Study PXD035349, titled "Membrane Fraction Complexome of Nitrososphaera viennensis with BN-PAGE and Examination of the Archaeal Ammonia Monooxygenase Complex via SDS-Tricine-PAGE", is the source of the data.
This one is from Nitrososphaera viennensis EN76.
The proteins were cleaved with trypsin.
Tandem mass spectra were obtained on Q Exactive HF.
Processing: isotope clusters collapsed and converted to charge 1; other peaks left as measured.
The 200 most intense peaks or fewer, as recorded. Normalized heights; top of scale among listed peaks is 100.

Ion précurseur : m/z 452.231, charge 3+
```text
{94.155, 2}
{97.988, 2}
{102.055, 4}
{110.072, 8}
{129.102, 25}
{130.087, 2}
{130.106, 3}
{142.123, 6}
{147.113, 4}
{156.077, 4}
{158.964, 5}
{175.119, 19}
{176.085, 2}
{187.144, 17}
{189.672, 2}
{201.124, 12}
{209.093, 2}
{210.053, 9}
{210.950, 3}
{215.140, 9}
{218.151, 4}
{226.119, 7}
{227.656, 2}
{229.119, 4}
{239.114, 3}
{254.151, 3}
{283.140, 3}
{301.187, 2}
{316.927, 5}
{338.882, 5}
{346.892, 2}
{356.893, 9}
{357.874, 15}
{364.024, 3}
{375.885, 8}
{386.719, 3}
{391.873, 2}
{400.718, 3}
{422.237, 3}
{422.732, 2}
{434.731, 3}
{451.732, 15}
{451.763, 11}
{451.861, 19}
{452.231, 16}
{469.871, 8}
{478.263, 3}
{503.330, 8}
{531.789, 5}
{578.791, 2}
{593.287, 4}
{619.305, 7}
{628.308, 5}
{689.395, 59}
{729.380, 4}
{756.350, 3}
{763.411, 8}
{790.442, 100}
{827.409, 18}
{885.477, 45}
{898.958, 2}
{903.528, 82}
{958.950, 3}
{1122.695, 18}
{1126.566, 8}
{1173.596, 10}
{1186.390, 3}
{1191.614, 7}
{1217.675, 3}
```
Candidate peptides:
- VEGNKPDHIM(ox)AK (0.90)
PTMs: oxidation on M10; Formula: C57H95N17O19S; Calculated mass: 1353.6711 Da; Intensity explained: 20%; Source protein: 3-isopropylmalate dehydratase large subunit (leuC2, A0A060HQ52); Taxon: Nitrososphaera viennensis; Residues whose order the peaks leave open: G3-K5, P6-H8, I9-M10
What each peak is: 102.055 -> immonium E, 110.072 -> immonium H, 129.102 -> y1-H2O, 130.087 -> y1-NH3, 130.106 -> y1-H2O+i, 147.113 -> y1, 201.124 -> a2, 218.151 -> y2, 229.119 -> b2, 301.187 -> y3-CH4SO, 452.231 -> precursor^3, 478.263 -> y4, 619.305 -> y11-H2O^2, 628.308 -> y11^2, 763.411 -> y7-CH4SO, 827.409 -> y7, 1126.566 -> y10, 1191.614 -> y11-CH4SO